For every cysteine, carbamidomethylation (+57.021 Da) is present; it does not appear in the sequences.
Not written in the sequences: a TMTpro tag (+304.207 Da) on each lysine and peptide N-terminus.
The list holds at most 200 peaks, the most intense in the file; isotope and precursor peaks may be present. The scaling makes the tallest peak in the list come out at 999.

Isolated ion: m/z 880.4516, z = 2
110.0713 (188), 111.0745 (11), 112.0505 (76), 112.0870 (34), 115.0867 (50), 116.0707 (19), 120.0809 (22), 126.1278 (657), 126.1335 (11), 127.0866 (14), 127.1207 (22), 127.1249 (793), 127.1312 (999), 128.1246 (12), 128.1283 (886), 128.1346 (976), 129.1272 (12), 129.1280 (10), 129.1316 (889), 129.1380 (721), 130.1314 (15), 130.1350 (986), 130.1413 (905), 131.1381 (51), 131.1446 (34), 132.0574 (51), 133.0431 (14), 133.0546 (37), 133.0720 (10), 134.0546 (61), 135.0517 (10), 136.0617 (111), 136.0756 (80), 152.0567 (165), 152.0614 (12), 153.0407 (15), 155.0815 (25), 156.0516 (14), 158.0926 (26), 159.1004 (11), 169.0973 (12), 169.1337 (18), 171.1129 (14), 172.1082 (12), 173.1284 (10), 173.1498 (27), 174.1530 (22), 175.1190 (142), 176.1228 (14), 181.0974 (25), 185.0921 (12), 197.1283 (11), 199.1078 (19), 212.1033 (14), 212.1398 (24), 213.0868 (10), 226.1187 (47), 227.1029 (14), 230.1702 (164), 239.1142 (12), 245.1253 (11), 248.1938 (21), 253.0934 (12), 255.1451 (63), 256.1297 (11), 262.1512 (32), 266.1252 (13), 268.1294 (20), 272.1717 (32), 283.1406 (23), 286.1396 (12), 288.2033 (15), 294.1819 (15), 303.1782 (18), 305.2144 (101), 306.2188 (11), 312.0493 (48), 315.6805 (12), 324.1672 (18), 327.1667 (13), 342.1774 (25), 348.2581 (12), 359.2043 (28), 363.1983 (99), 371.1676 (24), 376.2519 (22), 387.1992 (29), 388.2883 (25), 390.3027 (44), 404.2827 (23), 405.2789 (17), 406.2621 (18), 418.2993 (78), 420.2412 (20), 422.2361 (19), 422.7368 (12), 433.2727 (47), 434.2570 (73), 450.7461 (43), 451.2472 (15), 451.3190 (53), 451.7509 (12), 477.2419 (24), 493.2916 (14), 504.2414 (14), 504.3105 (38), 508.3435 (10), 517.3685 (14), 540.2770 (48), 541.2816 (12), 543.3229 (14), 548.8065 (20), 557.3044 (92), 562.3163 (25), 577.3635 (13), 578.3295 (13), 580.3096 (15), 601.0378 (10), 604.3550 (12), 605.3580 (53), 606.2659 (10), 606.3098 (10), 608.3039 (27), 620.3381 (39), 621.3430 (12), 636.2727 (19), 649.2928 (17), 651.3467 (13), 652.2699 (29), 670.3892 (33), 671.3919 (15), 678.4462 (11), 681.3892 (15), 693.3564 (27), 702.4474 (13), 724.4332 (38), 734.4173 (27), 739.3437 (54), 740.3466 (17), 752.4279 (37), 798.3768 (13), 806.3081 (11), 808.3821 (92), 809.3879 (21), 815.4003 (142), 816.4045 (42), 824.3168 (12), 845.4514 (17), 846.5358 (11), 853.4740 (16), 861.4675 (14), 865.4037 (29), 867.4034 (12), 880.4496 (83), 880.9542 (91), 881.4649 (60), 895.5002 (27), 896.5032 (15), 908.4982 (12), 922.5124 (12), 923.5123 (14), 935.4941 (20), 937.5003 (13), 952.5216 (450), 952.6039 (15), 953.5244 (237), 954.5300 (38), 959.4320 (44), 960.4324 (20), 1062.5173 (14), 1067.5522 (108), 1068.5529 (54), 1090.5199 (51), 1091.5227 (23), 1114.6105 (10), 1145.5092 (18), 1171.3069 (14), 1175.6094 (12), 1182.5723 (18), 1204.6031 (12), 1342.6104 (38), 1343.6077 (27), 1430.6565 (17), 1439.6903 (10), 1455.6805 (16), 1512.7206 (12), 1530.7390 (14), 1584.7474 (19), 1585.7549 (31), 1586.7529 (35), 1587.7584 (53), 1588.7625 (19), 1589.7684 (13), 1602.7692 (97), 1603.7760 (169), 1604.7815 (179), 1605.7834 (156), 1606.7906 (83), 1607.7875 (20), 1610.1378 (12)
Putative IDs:
1) LCDDGPQLPTSPR: confident, 99%
Modifications: only the fixed ones; Elemental formula: C68[13C]7H123N19[15N]2O25S; Share of listed intensity explained: 70%; Backbone bonds with an ion: 10 of 12; Protein: Vinexin (SORBS3, O60504); Protein positions: 520-532; Protein's organism: Homo sapiens; Observed mass: 1758.889 Da
Assignments:
mz,ion
112.0870,immonium R-NH3
126.1278,tag reporter
126.1335,tag reporter
127.1207,tag reporter
127.1249,tag reporter
127.1312,tag reporter
128.1246,tag reporter
128.1283,tag reporter
128.1346,tag reporter
129.1272,tag reporter
129.1280,tag reporter
129.1316,tag reporter
129.1380,tag reporter
130.1314,tag reporter
130.1350,tag reporter
130.1413,tag reporter
131.1381,tag reporter
131.1446,tag reporter
133.0431,immonium C(cam)
158.0926,y1-NH3
175.1190,y1
176.1228,y1 M+1
255.1451,y2-NH3
268.1294,int. PTS-H2O
272.1717,y2
283.1406,int. GPQ
286.1396,int. PTS
305.2144,cleaved tag
306.2188,cleaved tag M+1
342.1774,y3-NH3
359.2043,y3
390.3027,a1
418.2993,b1
540.2770,y5-NH3
541.2816,y5-NH3 M+1
557.3044,y5
578.3295,b2
670.3892,y6
671.3919,y6 M+1
693.3564,b3
808.3821,b4
809.3879,b4 M+1
865.4037,b5
880.4496,precursor(2+)
880.9542,precursor(2+) M+1
895.5002,y8
896.5032,y8 M+1
935.4941,y9-NH3
952.5216,y9
953.5244,y9 M+1
954.5300,y9 M+2
1062.5173,a7
1067.5522,y10
1068.5529,y10 M+1
1090.5199,b7
1091.5227,b7 M+1
1182.5723,y11
1342.6104,y12
1343.6077,y12 M+1

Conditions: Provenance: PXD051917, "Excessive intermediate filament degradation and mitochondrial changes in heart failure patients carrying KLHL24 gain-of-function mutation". The sample material stems from Homo sapiens. Digestion was done with trypsin. These are HCD spectra acquired on Orbitrap Exploris 480.